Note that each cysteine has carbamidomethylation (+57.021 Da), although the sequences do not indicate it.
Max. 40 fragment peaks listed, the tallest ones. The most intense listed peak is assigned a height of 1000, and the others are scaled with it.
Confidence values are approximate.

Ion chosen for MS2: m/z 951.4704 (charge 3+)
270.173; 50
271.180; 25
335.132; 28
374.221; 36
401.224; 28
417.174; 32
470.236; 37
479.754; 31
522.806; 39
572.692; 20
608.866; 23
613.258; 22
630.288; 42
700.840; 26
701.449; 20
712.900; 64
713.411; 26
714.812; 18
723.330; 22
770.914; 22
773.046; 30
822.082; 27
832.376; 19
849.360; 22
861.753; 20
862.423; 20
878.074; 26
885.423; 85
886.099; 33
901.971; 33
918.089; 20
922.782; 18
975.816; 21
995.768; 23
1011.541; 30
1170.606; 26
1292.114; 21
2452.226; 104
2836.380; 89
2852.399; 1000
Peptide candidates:
1. VVAMNDSNGYVYDPNGINLDVVKDIK: 60%
2. other: 40%
Neutral mass: 2851.389 Da
Peak identities: b4 401.224, b6-NH3 613.258, b6 630.288, y6 701.449, y13++ 712.900, y24+++ 885.423, y18++ 1011.541, y23++ 1292.114, y22 2452.226, p 2852.399

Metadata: Protease for the digest: trypsin.